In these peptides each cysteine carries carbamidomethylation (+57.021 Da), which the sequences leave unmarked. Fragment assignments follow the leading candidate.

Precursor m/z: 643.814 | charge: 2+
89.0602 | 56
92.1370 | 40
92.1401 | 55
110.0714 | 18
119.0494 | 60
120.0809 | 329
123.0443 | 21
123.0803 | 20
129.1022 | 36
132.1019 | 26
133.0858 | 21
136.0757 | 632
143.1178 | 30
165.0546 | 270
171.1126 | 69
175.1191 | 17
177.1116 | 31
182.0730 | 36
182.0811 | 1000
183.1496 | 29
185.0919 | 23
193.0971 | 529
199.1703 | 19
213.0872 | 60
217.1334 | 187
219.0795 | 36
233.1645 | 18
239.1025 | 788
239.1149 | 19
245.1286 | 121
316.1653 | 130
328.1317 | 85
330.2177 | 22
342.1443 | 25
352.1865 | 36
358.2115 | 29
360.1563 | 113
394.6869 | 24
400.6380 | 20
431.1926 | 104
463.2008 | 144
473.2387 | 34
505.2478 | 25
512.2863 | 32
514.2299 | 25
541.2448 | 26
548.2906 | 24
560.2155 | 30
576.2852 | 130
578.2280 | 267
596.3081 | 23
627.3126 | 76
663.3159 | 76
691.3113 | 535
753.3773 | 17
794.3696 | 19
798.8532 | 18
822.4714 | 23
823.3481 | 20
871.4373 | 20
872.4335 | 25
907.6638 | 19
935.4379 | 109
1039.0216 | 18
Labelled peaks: y_1 +Y = 182.0811; y_2 +G = 239.1025; y_3 +I = 352.1865; y_5 +PF = 596.3081; b_2 +DP = 213.0872; b_3 +F = 360.1563; b_4 +A = 431.1926; b_5 +M[+15.9949] = 578.2280; b_6 +L = 691.3113; b_8 +PF = 935.4379; b_3-H2O = 342.1443; b_5-CH4SO = 514.2299; b_5-H2O = 560.2155; b_6-CH4SO = 627.3126; b_8-CH4SO = 871.4373; a_2 = 185.0919; a_6 = 663.3159; internal-IG-CO = 143.1178; internal-IG = 171.1126; internal-PF-CO = 217.1334; internal-AM[+15.9949] = 219.0795; internal-PF = 245.1286; internal-PFA = 316.1653; internal-LPF = 358.2115; internal-PFAM[+15.9949] = 463.2008; internal-M[+15.9949]LPF = 505.2478; internal-PFAM[+15.9949]L = 576.2852; imm F = 120.0809; imm Y = 136.0757
Top hit: DPFAM[+15.9949]LPFIGY (confidence 0.99)
Share of listed intensity explained: 75% | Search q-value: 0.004 | Taxon: Acetivibrio thermocellus

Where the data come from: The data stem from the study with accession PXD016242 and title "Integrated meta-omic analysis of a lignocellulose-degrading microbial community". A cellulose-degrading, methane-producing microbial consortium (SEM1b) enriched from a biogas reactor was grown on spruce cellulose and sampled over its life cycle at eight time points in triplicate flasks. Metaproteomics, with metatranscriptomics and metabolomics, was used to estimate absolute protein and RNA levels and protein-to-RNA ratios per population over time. Proteolysis: trypsin. Fragmentation: HCD; instrument: Q Exactive.